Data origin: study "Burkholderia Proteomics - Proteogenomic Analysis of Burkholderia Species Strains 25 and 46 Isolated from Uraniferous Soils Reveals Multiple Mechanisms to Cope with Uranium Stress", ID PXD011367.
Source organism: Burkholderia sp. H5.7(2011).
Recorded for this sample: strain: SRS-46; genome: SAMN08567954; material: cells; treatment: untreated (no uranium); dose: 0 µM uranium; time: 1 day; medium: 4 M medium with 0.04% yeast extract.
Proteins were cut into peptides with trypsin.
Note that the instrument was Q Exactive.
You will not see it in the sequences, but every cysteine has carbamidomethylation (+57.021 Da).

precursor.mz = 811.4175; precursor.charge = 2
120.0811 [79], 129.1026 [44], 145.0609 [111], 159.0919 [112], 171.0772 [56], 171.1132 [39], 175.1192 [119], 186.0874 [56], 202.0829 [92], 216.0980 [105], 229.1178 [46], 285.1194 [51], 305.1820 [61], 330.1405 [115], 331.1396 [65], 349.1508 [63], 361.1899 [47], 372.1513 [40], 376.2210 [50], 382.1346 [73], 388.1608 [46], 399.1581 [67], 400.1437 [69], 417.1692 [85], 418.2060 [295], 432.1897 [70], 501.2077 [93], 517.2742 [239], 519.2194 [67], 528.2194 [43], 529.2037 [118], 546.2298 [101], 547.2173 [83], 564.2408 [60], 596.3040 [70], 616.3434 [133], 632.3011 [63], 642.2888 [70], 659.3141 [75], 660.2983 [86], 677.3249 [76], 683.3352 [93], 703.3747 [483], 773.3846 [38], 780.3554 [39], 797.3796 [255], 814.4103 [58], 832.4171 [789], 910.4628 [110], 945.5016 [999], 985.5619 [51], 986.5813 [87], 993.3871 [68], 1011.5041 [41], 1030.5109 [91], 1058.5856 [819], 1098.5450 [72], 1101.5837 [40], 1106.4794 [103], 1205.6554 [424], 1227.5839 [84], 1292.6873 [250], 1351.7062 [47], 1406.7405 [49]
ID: SGANSFLLESVVGGER (confidence 99%)
Bonds covered: 12 of 15
From protein: Anthranilate synthase component 1 (trpE, A0A124RUS6)
Order taken from the database: S1-G2, G13-E15
Peak annotations:
  120.08 imm(F)
  145.06 b2
  175.12 y1
  186.09 internal AN
  202.08 internal NS
  216.10 b3
  330.14 b4
  331.14 internal NSF-H2O
  349.15 internal NSF
  400.14 b5-NH3
  417.17 b5
  418.21 y4
  517.27 y5
  546.23 b6-H2O
  547.22 b6-NH3
  564.24 b6
  616.34 y6
  659.31 b7-H2O
  660.30 b7-NH3
  677.32 b7
  703.37 y7
  773.38 b8-NH3
  814.41 y8-H2O
  832.42 y8
  945.50 y9
  1058.59 y10
  1205.66 y11
  1292.69 y12
  1406.74 y13